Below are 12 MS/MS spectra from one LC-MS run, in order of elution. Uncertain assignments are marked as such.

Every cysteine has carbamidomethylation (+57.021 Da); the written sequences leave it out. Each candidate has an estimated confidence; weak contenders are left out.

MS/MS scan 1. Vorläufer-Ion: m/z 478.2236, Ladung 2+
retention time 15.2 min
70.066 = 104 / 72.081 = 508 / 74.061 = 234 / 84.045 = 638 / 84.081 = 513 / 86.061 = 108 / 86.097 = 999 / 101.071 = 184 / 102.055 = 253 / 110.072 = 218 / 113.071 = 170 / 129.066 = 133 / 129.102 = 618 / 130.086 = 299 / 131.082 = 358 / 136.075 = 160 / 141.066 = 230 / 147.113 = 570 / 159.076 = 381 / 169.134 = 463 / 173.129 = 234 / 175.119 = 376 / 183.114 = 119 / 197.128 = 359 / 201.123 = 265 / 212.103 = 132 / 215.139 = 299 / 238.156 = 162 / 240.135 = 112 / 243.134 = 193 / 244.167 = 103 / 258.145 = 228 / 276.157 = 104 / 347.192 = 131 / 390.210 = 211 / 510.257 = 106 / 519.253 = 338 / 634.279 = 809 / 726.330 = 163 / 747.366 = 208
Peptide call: GTASEYAEK [0.98]
Mass error: +3.4 ppm
Explained intensity: 43%
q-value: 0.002
Protein's organism: Caenorhabditis elegans
Precursor neutral mass: 954.433 Da
Annotation:
70.066 = 104 [?] / 72.081 = 508 [?] / 74.061 = 234 [Imm-T] / 84.045 = 638 [Imm-E-H2O] / 84.081 = 513 [Imm-K-NH3] / 86.061 = 108 [?] / 86.097 = 999 [?] / 101.071 = 184 [?] / 102.055 = 253 [Imm-E] / 110.072 = 218 [?] / 113.071 = 170 [?] / 129.066 = 133 [?] / 129.102 = 618 [y1-H2O] / 130.086 = 299 [y1-NH3] / 131.082 = 358 [a2] / 136.075 = 160 [Imm-Y] / 141.066 = 230 [b2-H2O] / 147.113 = 570 [y1] / 159.076 = 381 [b2] / 169.134 = 463 [?] / 173.129 = 234 [?] / 175.119 = 376 [?] / 183.114 = 119 [?] / 197.128 = 359 [?] / 201.123 = 265 [?] / 212.103 = 132 [b3-H2O] / 215.139 = 299 [?] / 238.156 = 162 [?] / 240.135 = 112 [?] / 243.134 = 193 [?] / 244.167 = 103 [?] / 258.145 = 228 [y2-H2O] / 276.157 = 104 [y2] / 347.192 = 131 [y3] / 390.210 = 211 [?] / 510.257 = 106 [y4] / 519.253 = 338 [?] / 634.279 = 809 [?] / 726.330 = 163 [y6] / 747.366 = 208 [?]

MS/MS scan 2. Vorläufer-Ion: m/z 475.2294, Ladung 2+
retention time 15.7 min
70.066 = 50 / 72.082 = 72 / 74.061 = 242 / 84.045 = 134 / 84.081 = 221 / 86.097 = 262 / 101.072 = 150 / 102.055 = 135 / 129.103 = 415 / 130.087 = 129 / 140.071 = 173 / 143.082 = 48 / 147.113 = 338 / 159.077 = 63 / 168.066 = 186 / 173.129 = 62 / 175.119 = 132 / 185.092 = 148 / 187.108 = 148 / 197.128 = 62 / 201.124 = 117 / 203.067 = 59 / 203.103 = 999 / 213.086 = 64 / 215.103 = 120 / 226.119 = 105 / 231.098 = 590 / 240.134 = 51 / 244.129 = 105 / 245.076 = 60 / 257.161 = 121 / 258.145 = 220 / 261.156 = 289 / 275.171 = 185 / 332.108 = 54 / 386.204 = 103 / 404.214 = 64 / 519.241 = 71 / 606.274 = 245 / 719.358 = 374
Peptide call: TELSDEQK [0.98]
Mass error: +4.5 ppm
Explained intensity: 76%
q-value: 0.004
Protein's organism: Caenorhabditis elegans
Precursor neutral mass: 948.444 Da
Annotation:
70.066 = 50 [?] / 72.082 = 72 [?] / 74.061 = 242 [a1] / 84.045 = 134 [Imm-E-H2O] / 84.081 = 221 [Imm-K-NH3] / 86.097 = 262 [Imm-L/I] / 101.072 = 150 [Imm-Q] / 102.055 = 135 [Imm-E] / 129.103 = 415 [y1-H2O] / 130.087 = 129 [y1-NH3] / 140.071 = 173 [?] / 143.082 = 48 [?] / 147.113 = 338 [y1] / 159.077 = 63 [?] / 168.066 = 186 [?] / 173.129 = 62 [internal-LS-CO] / 175.119 = 132 [?] / 185.092 = 148 [?] / 187.108 = 148 [?] / 197.128 = 62 [?] / 201.124 = 117 [internal-LS] / 203.067 = 59 [internal-SD] / 203.103 = 999 [a2] / 213.086 = 64 [b2-H2O] / 215.103 = 120 [?] / 226.119 = 105 [?] / 231.098 = 590 [b2] / 240.134 = 51 [?] / 244.129 = 105 [?] / 245.076 = 60 [internal-DE] / 257.161 = 121 [y2-H2O] / 258.145 = 220 [y2-NH3] / 261.156 = 289 [?] / 275.171 = 185 [y2] / 332.108 = 54 [internal-SDE] / 386.204 = 103 [y3-H2O] / 404.214 = 64 [y3] / 519.241 = 71 [y4] / 606.274 = 245 [y5] / 719.358 = 374 [y6]

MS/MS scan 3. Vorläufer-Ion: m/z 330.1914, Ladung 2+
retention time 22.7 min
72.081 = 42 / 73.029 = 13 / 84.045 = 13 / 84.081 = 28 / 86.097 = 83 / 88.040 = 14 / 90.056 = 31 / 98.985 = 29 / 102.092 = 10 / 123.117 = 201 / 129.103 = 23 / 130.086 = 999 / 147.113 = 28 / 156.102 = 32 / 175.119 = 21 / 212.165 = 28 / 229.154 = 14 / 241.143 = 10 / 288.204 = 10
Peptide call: not identified
Precursor neutral mass: 658.368 Da

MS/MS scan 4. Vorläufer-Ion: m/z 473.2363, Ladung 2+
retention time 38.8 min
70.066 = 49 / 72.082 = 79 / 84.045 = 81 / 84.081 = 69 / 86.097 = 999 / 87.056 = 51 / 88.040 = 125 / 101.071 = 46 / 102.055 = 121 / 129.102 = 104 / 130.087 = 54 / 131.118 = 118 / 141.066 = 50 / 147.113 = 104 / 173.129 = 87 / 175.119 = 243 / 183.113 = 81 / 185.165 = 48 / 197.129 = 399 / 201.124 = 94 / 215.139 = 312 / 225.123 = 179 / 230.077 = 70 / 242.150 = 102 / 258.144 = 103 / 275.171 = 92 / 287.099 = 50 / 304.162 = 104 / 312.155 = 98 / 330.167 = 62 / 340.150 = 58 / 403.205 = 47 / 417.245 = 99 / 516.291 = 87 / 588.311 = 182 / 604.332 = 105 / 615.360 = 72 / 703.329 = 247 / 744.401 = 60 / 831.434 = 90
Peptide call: ELDGNLER [0.95]
Mass error: +1.8 ppm
Explained intensity: 51%
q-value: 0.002
Protein's organism: Caenorhabditis elegans
Precursor neutral mass: 944.458 Da
Annotation:
70.066 = 49 [?] / 72.082 = 79 [?] / 84.045 = 81 [Imm-E-H2O] / 84.081 = 69 [?] / 86.097 = 999 [Imm-L/I] / 87.056 = 51 [Imm-N] / 88.040 = 125 [Imm-D] / 101.071 = 46 [?] / 102.055 = 121 [a1] / 129.102 = 104 [?] / 130.087 = 54 [?] / 131.118 = 118 [?] / 141.066 = 50 [?] / 147.113 = 104 [?] / 173.129 = 87 [?] / 175.119 = 243 [y1] / 183.113 = 81 [?] / 185.165 = 48 [?] / 197.129 = 399 [?] / 201.124 = 94 [?] / 215.139 = 312 [a2] / 225.123 = 179 [b2-H2O] / 230.077 = 70 [?] / 242.150 = 102 [?] / 258.144 = 103 [?] / 275.171 = 92 [?] / 287.099 = 50 [internal-DGN] / 304.162 = 104 [y2] / 312.155 = 98 [?] / 330.167 = 62 [a3] / 340.150 = 58 [b3-H2O] / 403.205 = 47 [?] / 417.245 = 99 [y3] / 516.291 = 87 [?] / 588.311 = 182 [y5] / 604.332 = 105 [?] / 615.360 = 72 [?] / 703.329 = 247 [?] / 744.401 = 60 [?] / 831.434 = 90 [?]
Likely interfering peptide: LSEVINNR [z=2] - b2 201.124, y3 403.205, y4 516.291, y5 615.360, y6 744.401, y7 831.434

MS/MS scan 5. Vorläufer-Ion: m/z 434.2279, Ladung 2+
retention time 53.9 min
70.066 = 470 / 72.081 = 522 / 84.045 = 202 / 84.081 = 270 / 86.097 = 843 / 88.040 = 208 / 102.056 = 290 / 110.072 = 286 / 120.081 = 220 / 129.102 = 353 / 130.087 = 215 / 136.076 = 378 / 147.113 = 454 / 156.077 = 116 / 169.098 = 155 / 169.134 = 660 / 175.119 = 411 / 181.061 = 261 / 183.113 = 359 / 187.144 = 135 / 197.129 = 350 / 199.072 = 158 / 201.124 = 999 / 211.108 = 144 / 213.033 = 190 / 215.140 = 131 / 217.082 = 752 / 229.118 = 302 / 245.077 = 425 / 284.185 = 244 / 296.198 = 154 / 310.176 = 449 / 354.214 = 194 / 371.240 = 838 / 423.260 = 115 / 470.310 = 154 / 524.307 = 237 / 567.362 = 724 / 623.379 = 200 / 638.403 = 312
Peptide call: DEVTLYK [0.90]
Mass error: +3.1 ppm
Explained intensity: 43%
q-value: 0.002
Protein's organism: Caenorhabditis elegans
Precursor neutral mass: 866.441 Da
Annotation:
70.066 = 470 [?] / 72.081 = 522 [Imm-V] / 84.045 = 202 [Imm-E-H2O] / 84.081 = 270 [Imm-K-NH3] / 86.097 = 843 [Imm-L/I] / 88.040 = 208 [a1] / 102.056 = 290 [Imm-E] / 110.072 = 286 [?] / 120.081 = 220 [?] / 129.102 = 353 [y1-H2O] / 130.087 = 215 [y1-NH3] / 136.076 = 378 [Imm-Y] / 147.113 = 454 [y1] / 156.077 = 116 [?] / 169.098 = 155 [?] / 169.134 = 660 [?] / 175.119 = 411 [?] / 181.061 = 261 [?] / 183.113 = 359 [?] / 187.144 = 135 [?] / 197.129 = 350 [?] / 199.072 = 158 [?] / 201.124 = 999 [?] / 211.108 = 144 [?] / 213.033 = 190 [?] / 215.140 = 131 [?] / 217.082 = 752 [a2] / 229.118 = 302 [?] / 245.077 = 425 [b2] / 284.185 = 244 [?] / 296.198 = 154 [?] / 310.176 = 449 [y2] / 354.214 = 194 [?] / 371.240 = 838 [?] / 423.260 = 115 [y3] / 470.310 = 154 [?] / 524.307 = 237 [y4] / 567.362 = 724 [?] / 623.379 = 200 [y5] / 638.403 = 312 [?]
Likely interfering peptide: EVAPVPVR [z=2] - y1 175.119, b2 229.118, y3 371.240, y4 470.310, y5 567.362, y6 638.403

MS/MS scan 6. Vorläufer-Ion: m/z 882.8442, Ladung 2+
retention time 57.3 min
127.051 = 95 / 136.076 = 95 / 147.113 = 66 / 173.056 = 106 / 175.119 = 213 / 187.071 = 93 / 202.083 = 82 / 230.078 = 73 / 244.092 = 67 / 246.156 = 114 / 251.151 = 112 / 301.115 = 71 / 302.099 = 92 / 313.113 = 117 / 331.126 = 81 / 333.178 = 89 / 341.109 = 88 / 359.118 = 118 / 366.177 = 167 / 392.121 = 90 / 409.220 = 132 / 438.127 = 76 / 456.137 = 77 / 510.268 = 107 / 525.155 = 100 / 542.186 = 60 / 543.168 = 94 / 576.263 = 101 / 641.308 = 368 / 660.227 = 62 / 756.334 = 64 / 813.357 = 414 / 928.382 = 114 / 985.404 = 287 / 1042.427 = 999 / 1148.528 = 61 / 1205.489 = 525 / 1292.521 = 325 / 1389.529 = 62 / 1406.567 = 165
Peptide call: none found
Precursor neutral mass: 1763.674 Da

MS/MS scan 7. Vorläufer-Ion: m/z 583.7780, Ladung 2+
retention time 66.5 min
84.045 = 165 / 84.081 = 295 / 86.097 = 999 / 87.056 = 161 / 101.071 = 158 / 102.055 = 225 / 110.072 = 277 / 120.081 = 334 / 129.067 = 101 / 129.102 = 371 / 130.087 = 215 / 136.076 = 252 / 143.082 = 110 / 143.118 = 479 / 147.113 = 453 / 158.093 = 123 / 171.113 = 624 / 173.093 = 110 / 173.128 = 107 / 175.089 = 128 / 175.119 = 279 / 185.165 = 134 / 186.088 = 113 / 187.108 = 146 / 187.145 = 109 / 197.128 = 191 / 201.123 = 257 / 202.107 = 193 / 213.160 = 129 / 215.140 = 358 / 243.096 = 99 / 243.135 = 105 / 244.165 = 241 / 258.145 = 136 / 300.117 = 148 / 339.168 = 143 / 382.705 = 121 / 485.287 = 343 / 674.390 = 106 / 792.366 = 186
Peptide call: none found
Precursor neutral mass: 1165.541 Da

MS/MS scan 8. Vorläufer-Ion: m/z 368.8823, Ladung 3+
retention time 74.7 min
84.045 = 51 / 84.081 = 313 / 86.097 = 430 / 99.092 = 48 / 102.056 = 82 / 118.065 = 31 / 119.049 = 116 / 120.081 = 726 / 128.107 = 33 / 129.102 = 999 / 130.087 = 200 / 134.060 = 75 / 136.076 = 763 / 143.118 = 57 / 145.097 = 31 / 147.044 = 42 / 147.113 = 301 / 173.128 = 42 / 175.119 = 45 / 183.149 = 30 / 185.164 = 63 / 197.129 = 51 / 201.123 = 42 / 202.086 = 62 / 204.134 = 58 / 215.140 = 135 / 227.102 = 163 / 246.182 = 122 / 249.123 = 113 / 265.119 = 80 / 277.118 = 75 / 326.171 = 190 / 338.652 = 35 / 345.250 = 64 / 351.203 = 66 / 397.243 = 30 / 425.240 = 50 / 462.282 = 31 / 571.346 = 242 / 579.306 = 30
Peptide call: unassigned
Precursor neutral mass: 1103.625 Da

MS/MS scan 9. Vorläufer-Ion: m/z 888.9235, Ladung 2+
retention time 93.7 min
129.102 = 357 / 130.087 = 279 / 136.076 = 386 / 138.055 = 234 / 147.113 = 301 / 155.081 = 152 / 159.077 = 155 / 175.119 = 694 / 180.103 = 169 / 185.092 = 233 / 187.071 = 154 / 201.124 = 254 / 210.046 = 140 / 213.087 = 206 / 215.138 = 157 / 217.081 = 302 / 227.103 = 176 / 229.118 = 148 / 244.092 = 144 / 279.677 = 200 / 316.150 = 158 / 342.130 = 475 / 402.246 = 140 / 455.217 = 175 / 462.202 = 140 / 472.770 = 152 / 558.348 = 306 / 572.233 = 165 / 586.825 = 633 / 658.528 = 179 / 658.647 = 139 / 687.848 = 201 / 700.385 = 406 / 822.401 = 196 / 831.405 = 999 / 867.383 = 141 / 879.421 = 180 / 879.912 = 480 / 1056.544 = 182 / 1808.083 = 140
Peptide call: unidentified
Precursor neutral mass: 1775.832 Da

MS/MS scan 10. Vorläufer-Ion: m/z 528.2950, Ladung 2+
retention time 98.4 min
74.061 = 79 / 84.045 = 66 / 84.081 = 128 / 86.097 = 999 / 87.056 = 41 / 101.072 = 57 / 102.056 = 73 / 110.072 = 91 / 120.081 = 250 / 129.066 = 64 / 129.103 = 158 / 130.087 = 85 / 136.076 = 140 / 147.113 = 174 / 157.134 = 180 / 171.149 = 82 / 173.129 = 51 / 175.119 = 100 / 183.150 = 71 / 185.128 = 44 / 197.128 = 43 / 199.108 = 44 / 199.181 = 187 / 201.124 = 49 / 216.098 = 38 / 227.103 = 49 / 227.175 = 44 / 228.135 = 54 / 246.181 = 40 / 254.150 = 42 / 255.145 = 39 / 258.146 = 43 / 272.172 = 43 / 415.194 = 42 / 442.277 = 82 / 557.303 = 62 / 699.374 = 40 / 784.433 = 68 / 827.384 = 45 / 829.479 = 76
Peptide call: GTINLDGLPR [0.55]; else something else [0.45]
Precursor neutral mass: 1054.575 Da
Annotation:
74.061 = 79 [Imm-T] / 84.045 = 66 [?] / 84.081 = 128 [?] / 86.097 = 999 [Imm-L/I] / 87.056 = 41 [Imm-N] / 101.072 = 57 [?] / 102.056 = 73 [?] / 110.072 = 91 [?] / 120.081 = 250 [?] / 129.066 = 64 [?] / 129.103 = 158 [?] / 130.087 = 85 [?] / 136.076 = 140 [?] / 147.113 = 174 [?] / 157.134 = 180 [?] / 171.149 = 82 [?] / 173.129 = 51 [?] / 175.119 = 100 [y1] / 183.150 = 71 [?] / 185.128 = 44 [?] / 197.128 = 43 [?] / 199.108 = 44 [?] / 199.181 = 187 [?] / 201.124 = 49 [?] / 216.098 = 38 [?] / 227.103 = 49 [?] / 227.175 = 44 [?] / 228.135 = 54 [?] / 246.181 = 40 [?] / 254.150 = 42 [b3-H2O] / 255.145 = 39 [y2-NH3] / 258.146 = 43 [?] / 272.172 = 43 [y2] / 415.194 = 42 [?] / 442.277 = 82 [y4] / 557.303 = 62 [y5] / 699.374 = 40 [?] / 784.433 = 68 [b8] / 827.384 = 45 [?] / 829.479 = 76 [?]

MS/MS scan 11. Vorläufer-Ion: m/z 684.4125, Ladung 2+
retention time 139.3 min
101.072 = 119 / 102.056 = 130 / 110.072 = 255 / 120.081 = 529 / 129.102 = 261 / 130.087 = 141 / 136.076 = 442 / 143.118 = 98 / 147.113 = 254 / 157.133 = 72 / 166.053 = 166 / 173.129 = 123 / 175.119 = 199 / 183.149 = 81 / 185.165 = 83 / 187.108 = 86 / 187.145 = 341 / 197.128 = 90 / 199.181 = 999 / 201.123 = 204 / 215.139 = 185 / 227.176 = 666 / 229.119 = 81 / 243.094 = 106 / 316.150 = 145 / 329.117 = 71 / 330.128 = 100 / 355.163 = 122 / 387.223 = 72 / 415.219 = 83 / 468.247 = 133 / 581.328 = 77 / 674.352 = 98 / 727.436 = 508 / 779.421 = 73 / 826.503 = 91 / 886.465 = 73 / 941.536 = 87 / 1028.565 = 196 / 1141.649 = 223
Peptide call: IIISDVPAGELLK [0.99]
Mass error: +2.4 ppm
Explained intensity: 58%
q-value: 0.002
Protein's organism: Caenorhabditis elegans
Precursor neutral mass: 1366.810 Da
Annotation:
101.072 = 119 [?] / 102.056 = 130 [Imm-E] / 110.072 = 255 [?] / 120.081 = 529 [?] / 129.102 = 261 [y1-H2O] / 130.087 = 141 [y1-NH3] / 136.076 = 442 [?] / 143.118 = 98 [?] / 147.113 = 254 [y1] / 157.133 = 72 [?] / 166.053 = 166 [?] / 173.129 = 123 [internal-IS-CO] / 175.119 = 199 [?] / 183.149 = 81 [?] / 185.165 = 83 [?] / 187.108 = 86 [?] / 187.145 = 341 [?] / 197.128 = 90 [internal-VP] / 199.181 = 999 [a2] / 201.123 = 204 [internal-IS] / 215.139 = 185 [?] / 227.176 = 666 [b2] / 229.119 = 81 [?] / 243.094 = 106 [?] / 316.150 = 145 [internal-ISD] / 329.117 = 71 [?] / 330.128 = 100 [?] / 355.163 = 122 [internal-PAGE] / 387.223 = 72 [?] / 415.219 = 83 [internal-ISDV] / 468.247 = 133 [internal-PAGEL] / 581.328 = 77 [internal-PAGELL] / 674.352 = 98 [?] / 727.436 = 508 [y7] / 779.421 = 73 [?] / 826.503 = 91 [y8] / 886.465 = 73 [?] / 941.536 = 87 [y9] / 1028.565 = 196 [y10] / 1141.649 = 223 [y11]

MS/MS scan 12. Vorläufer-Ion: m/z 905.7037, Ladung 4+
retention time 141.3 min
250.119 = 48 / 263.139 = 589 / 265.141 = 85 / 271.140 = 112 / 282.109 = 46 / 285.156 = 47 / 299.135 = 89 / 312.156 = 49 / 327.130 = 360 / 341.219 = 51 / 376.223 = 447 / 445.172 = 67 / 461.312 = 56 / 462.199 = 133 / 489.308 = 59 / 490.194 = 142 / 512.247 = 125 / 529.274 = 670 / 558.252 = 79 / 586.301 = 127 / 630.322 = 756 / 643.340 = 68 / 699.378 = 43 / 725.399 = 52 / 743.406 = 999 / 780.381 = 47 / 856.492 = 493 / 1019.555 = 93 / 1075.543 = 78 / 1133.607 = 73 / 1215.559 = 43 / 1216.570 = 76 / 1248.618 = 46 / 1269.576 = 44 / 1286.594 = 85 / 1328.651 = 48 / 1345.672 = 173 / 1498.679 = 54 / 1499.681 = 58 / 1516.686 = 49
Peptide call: none found
Precursor neutral mass: 3618.786 Da

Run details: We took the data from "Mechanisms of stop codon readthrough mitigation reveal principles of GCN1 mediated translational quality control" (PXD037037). Organisms in this study: Caenorhabditis elegans and Homo sapiens. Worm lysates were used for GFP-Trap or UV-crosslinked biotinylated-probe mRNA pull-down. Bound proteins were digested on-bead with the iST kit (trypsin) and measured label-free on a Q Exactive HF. The digestion used trypsin. Instrument = Q Exactive HF; fragmentation = HCD.